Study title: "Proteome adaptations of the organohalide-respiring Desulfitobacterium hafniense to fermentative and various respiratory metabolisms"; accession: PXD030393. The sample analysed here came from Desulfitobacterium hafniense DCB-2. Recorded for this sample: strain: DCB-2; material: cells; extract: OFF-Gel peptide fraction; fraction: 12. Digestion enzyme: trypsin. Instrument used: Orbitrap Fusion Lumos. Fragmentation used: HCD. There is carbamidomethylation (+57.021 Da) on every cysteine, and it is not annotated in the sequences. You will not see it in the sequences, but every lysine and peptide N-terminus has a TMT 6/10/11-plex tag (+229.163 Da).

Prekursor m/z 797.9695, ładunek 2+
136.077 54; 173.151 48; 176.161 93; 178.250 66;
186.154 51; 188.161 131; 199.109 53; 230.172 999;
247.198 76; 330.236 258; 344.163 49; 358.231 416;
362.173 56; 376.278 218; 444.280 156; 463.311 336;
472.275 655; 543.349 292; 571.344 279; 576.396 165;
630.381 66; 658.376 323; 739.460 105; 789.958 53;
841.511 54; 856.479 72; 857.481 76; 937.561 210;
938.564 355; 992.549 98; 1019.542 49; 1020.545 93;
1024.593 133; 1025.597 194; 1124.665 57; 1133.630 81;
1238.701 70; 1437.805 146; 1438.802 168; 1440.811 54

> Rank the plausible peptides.
1. QNVSPTYLSK (confidence 99%)

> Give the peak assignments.
136.077: Y immonium; 199.109: PT internal; 230.172: intact tag; 330.236: a1; 344.163: PTY-H2O internal; 358.231: b1; 362.173: PTY internal; 376.278: y1; 444.280: a2; 463.311: y2; 472.275: b2; 543.349: a3; 571.344: b3; 576.396: y3; 630.381: a4; 658.376: b4; 739.460: y4; 856.479: b6; 857.481: b6 isotope; 937.561: y6; 1019.542: b7; 1024.593: y7

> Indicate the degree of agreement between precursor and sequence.
Calc. m/z 797.9639, error +7.0 ppm.

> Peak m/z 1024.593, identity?
m/z 1024.593: y7, the last 7 residues (SPTYLSK), charge 1+.

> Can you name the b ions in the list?
b1, b2, b3, b4, b6 and b7.

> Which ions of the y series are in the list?
y1, y2, y3, y4, y6 and y7.